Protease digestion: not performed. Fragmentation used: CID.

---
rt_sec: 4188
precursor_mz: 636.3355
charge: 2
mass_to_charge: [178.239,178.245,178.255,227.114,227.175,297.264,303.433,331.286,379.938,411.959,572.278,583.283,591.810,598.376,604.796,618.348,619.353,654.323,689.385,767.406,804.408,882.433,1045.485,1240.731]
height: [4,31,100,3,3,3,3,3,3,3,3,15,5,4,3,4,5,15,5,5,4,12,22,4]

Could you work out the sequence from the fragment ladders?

In neutral form, the 2+ precursor at m/z 636.3355 has a mass of 1270.656 Da.

y fragments, read from the C-terminus, starting with one water and one proton (19.018):
y2 227.114: +208.096 = possibly A + H (order not shown)
y ion 583.283: +356.169 = a stretch that the mass alone does not identify
y ion 654.323: +71.040 = A
y ion 767.406: +113.083 = L/I
y ion 882.433: +115.027 = D
y ion 1045.485: +163.052 = Y
Subtract the last y ion from the whole peptide (MH+): 226.18 = maybe L/I + L/I

b ions in order from the N-terminus, measured from a proton (1.007):
b2 227.175: +226.168 = maybe L/I + L/I
b ion 618.348: +391.173 = a stretch that the mass alone does not identify
b ion 689.385: +71.037 = A
b ion 804.408: +115.023 = D

Between the cleavages of b 804.408 and y 227.114, by the precursor mass: 241.15 = possibly L/I + Q (order not shown)

The steps fix <226.168>YDLAD<241.15><208.096>, where a mass stands for residues that they leave open. L stands for leucine or isoleucine, which have the same mass.

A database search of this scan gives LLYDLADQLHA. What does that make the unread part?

The gap of 226.168 is LL, calculated 226.168.
The gap of 241.15 is QL, calculated 241.143.
The gap of 208.096 is HA, calculated 208.096.
Total: 1270.656 Da calculated, 1270.656 Da from the precursor.

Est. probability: 0.99
Assignments: 227.114: y2+ | 583.283: y5+ | 654.323: y6+ | 767.406: y7+ | 882.433: y8+ | 1045.485: y9+ | 227.175: b2+ | 618.348: b5+ | 689.385: b6+ | 804.408: b7+ | 591.810: b10++